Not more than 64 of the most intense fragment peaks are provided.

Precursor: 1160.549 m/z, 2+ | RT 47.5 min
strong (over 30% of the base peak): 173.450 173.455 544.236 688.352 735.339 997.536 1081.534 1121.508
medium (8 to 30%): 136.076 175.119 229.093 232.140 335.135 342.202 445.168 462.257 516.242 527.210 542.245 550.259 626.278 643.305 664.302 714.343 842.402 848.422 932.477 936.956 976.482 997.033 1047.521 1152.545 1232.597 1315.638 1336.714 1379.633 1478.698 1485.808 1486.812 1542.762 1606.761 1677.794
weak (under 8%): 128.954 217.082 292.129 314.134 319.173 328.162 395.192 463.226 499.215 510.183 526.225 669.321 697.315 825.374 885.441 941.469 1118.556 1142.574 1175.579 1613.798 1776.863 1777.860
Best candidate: SENNVVAGAVM[+15.9949]GGAAGAIANSGSSGR
Conf.: 0.99
Chemical formula: C91H154N32O37S
Theoretical neutral mass: 2319.0873 Da
Intensity explained: 48%
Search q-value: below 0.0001
From protein: TraT complement resistance protein (SMUL_0356, A0AA86ALC8)
Annotated peaks:
1081.534: b12-64
544.236: b5
735.339: y8
1232.597: y15
976.482: y11
1379.633: y16
527.210: b5-17
664.302: y7
445.168: b4
1606.761: y19
1047.521: y12
848.422: y9
1677.794: y20
550.259: y6
643.305: b6
1478.698: y17
516.242: a5
1315.638: y16-64
714.343: b7
842.402: b9
1542.762: y19-64
175.119: y1
626.278: b6-17
232.140: y2
328.162: int NNV
526.225: b5-18
1175.579: y14
1118.556: y13
319.173: y3
825.374: b9-17
1777.860: y21 isotope
697.315: b7-17
1613.798: y20-64
463.226: y5
941.469: b10
1776.863: y21
217.082: b2

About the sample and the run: The study covers Sulfurospirillum multivorans and Sulfurospirillum cavolei NBRC 109482. Experimental condition: material: cells; extract: crude extract, short SDS gel cleanup. Cleavage enzyme: trypsin. Spectra were recorded on Orbitrap Fusion using HCD fragmentation.